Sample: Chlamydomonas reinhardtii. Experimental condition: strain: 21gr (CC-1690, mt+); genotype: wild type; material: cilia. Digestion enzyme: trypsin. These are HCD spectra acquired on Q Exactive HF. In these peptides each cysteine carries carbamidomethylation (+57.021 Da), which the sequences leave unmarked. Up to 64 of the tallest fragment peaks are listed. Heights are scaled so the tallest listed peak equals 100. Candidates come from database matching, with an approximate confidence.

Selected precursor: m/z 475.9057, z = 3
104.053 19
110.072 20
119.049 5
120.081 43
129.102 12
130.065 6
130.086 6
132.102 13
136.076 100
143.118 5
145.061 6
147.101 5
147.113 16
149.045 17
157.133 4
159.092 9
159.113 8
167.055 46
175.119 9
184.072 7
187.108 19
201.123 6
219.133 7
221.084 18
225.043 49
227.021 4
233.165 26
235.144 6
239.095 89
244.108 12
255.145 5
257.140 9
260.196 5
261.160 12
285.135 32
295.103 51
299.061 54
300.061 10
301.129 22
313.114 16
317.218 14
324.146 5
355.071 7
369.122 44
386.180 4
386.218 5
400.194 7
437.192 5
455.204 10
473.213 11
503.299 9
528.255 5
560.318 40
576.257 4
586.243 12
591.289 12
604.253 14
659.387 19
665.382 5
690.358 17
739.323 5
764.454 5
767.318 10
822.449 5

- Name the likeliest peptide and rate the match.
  {"HFTSMYVGWGIK": 0.99}

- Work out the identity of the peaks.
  [(147.113, "y1"), (260.196, "y2"), (317.218, "y3"), (159.113, "y3²⁺"), (503.299, "y4"), (560.318, "y5"), (659.387, "y6"), (822.449, "y7"), (285.135, "b2"), (386.180, "b3"), (473.213, "b4"), (604.253, "b5"), (767.318, "b6"), (129.102, "y1-H2O"), (130.086, "y1-NH3"), (455.204, "b4-H2O"), (586.243, "b5-H2O"), (257.140, "a2"), (576.257, "a5"), (739.323, "a6"), (301.129, "internal GWG"), (104.053, "imm(M)"), (110.072, "imm(H)"), (120.081, "imm(F)"), (136.076, "imm(Y)"), (159.092, "imm(W)")]

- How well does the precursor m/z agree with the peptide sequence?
  The calculated m/z equals 475.9043; accordingly, the error equals +2.9 ppm.

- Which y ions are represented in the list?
  y1, y2, y3, y4, y5, y6 and y7.